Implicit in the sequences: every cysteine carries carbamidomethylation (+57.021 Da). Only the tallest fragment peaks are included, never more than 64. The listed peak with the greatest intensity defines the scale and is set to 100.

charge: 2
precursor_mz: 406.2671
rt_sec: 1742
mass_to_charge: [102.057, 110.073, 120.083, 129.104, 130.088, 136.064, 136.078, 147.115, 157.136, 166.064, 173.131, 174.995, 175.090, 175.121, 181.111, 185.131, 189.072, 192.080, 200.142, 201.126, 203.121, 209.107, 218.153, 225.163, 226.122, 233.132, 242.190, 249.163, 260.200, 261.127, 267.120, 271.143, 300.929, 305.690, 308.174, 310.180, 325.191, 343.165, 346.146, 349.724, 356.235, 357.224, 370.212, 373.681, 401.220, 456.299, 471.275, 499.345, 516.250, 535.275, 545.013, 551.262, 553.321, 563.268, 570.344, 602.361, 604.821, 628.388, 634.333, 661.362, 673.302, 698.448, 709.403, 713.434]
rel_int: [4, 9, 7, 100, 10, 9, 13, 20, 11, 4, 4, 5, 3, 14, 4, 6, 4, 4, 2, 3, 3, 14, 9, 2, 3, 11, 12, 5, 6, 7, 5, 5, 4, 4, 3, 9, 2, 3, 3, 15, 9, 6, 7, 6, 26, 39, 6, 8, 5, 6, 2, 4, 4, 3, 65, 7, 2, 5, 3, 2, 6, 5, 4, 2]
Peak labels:
175.121 → y(1) +R
456.299 → y(4) +PIA
570.344 → y(5) +N
349.724 → y(6)++ +K
242.190 → b(2) +IK
356.235 → b(3) +N
553.321 → y(5)-NH3
225.163 → b(2)-NH3
325.191 → internal NPI
Candidate: IKNPIAR
Chance of being right: 90%
Chemical formula: C36H66N12O9; Calculated mass: 810.5076 Da; Mass error: +14.9 ppm; Residues whose order the peaks leave open: P4-A6

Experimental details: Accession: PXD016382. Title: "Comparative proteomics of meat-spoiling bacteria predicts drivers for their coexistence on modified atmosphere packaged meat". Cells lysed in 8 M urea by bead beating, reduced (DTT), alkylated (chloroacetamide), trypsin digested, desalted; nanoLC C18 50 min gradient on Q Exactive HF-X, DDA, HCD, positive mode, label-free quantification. Conditions of this sample: material: bacterial cells; medium: meat simulation medium; time: exponential growth phase. The proteins had been digested by trypsin. MS2 spectra: HCD, acquired on Q Exactive HF-X.